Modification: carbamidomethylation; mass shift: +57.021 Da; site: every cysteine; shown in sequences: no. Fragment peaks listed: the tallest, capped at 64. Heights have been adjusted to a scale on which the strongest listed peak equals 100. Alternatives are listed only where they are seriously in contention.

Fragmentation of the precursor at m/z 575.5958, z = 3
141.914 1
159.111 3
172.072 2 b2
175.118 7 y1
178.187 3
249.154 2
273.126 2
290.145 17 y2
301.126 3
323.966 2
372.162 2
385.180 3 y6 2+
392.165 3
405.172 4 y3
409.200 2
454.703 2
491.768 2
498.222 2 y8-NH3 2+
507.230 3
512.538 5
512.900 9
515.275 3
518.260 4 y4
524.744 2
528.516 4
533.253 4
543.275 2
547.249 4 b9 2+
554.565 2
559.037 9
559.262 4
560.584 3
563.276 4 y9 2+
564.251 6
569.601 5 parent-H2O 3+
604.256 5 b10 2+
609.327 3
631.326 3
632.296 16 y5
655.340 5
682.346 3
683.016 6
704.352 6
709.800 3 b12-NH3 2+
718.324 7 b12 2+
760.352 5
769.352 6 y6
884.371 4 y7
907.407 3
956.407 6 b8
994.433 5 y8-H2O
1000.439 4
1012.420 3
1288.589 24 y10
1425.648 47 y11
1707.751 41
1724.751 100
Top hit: GNQHYIQDHNIDDR - 0.99
Modified residues: none
Formula: C71H105N25O26
Precursor mass error: -0.4 ppm
Stretches of unproven order: G1-N2, I6-Q7

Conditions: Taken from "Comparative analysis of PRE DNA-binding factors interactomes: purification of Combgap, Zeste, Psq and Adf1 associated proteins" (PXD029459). Sample organism: Drosophila melanogaster. Affinity purification coupled to mass spectrometry was used to identify proteins associated with four Polycomb Response Element DNA-binding factors (Combgap, Psq, Zeste and Adf1) in Drosophila. Nuclear extracts from S2 cells were immunoprecipitated with polyclonal antibodies against each factor or with non-immune rabbit IgG as a control, each in triplicate. The sample: strain: S2 cells; material: nuclear extract; extract: immunoprecipitation eluate. Proteins were digested with trypsin. The measurements were made on Orbitrap Fusion Lumos.